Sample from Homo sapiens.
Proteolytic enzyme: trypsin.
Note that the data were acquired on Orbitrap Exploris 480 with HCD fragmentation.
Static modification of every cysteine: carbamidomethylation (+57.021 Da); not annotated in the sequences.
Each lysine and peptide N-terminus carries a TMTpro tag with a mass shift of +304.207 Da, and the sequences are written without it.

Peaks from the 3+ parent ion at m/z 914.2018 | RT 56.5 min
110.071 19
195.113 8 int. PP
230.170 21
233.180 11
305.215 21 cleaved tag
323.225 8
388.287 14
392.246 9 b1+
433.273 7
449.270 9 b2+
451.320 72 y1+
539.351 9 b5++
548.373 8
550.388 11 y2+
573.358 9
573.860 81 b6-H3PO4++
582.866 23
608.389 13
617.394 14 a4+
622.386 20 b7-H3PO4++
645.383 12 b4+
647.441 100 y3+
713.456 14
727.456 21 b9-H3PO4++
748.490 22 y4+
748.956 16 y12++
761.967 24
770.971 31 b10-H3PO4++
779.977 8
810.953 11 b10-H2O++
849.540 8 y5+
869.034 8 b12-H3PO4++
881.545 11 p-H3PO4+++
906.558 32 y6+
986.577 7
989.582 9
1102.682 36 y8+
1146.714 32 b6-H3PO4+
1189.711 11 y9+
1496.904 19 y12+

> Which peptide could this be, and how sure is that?
SGPVKS[Phospho]PPLSPVGTTPVK
Confidence: high

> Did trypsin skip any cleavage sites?
Number missed: 1, directly after K5.

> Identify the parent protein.
Ashwin (C2orf49, Q9BVC5), residues 184 to 201.

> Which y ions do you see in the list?
y1, y2, y3, y4, y5, y6, y8, y9 and y12.